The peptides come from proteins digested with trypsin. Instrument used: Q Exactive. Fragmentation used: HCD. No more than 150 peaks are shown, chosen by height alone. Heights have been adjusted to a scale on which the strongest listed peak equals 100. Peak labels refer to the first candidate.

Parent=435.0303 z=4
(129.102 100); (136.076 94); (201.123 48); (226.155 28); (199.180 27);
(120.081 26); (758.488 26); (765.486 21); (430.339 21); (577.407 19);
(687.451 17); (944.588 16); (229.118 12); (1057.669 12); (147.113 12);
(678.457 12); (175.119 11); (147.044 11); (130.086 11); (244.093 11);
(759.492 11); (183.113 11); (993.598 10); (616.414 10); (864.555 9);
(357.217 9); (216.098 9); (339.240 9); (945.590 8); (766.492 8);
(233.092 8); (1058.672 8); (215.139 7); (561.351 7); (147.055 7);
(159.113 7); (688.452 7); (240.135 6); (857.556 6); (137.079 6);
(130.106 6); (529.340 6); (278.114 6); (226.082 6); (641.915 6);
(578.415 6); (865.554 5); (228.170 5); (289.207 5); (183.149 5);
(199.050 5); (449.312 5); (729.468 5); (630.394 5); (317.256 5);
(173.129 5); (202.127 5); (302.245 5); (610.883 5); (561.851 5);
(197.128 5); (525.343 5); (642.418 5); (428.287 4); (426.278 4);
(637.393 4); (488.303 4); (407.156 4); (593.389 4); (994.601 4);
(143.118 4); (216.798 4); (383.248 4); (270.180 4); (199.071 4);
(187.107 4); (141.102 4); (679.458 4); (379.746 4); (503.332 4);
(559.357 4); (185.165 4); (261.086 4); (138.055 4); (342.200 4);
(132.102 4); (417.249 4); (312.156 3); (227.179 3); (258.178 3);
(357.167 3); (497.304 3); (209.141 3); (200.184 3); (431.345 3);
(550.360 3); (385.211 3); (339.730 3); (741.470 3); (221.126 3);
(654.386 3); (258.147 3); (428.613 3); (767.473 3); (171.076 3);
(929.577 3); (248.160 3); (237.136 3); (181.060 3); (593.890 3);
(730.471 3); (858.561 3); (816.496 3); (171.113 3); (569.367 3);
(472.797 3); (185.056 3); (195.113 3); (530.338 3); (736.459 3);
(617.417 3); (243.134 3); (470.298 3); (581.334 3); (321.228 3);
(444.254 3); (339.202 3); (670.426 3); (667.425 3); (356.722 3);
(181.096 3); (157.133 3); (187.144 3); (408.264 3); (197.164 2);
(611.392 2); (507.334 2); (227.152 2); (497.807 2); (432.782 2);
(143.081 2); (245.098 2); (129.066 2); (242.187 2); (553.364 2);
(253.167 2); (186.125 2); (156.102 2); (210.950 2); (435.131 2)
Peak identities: y1-H2O = 129.102, y1-NH3 = 130.086, y1-H2O 13C = 130.106, y1 = 147.113, a2 = 199.180, a2 13C = 200.184, b2 = 227.179, internal-SVA-H2O = 240.135, y2 = 248.160, internal-SVA = 258.147, internal-LPK = 339.240, b3 = 342.200, y7^2 = 379.746, internal-KLSV = 428.287, y9^2 = 472.797, y4 = 503.332, internal-PKLSV = 525.343, y10^2 = 529.340, b11^2 = 561.351, b11^2 13C = 561.851, y11^2 = 593.389, y11^2 13C = 593.890, y5 = 616.414, y5 13C = 617.417, y12^2 = 641.915, y12^2 13C = 642.418, y6-NH3 = 670.426, y6 = 687.451, y6 13C = 688.452, y7-NH3 = 741.470, y7 = 758.488, y7 13C = 759.492, y8 = 857.556, y8 13C = 858.561, y9 = 944.588, y9 13C = 945.590, y10 = 1057.669, y10 13C = 1058.672
Putative peptide: LLDLPKLSVAALRVTK (0.99)
Modifications: none | Share of listed intensity explained: 34% | Order not shown by the fragments: R13-V14